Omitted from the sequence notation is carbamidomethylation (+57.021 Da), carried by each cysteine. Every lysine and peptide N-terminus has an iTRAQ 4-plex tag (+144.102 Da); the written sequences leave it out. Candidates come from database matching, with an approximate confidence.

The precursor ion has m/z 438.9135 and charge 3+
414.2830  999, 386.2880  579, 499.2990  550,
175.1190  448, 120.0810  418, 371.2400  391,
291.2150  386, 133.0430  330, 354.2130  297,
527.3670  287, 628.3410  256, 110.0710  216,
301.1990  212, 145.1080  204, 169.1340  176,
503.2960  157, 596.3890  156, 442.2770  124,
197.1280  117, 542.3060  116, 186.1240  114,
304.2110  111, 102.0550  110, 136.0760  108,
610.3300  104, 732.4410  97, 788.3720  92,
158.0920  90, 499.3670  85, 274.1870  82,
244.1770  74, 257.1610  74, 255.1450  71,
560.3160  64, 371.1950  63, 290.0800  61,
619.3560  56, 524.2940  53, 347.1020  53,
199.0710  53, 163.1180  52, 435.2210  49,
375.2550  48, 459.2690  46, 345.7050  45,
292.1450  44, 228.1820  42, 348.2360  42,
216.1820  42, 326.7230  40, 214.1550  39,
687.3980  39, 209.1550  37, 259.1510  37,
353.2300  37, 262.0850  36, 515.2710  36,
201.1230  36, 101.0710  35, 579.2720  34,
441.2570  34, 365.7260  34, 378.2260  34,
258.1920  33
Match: VGLICEGAPVR
Reliability: 0.99
Mods: only the fixed ones; Theoretical neutral mass: 1313.7247 Da; Cleavages seen: 10 of 10; Species: Mus musculus
Fragment annotation: immonium E at 102.0550 | immonium C(cam) at 133.0430 | whole tag at 145.1080 | y1-NH3 at 158.0920 | int PV-CO at 169.1340 | y1 at 175.1190 | y3(2+) at 186.1240 | int PV at 197.1280 | a1 at 216.1820 | b1 at 244.1770 | y2-NH3 at 257.1610 | int CE-CO at 262.0850 | y2 at 274.1870 | int CE at 290.0800 | b2 at 301.1990 | int CEG at 347.1020 | y3-H2O at 353.2300 | y3-NH3 at 354.2130 | y3 at 371.2400 | a3 at 386.2880 | b3 at 414.2830 | y4 at 442.2770 | y5 at 499.2990 | b4 at 527.3670 | y6-H2O at 610.3300 | y6 at 628.3410 | b5 at 687.3980 | y7 at 788.3720

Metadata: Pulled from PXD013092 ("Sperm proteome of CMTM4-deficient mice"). The sample was sourced from Mus musculus. Experimental condition: material: sperm; itraq mix: Cmtm4 knockout and wild type. Proteins were digested with trypsin. The experiment used Q Exactive as its mass spectrometer.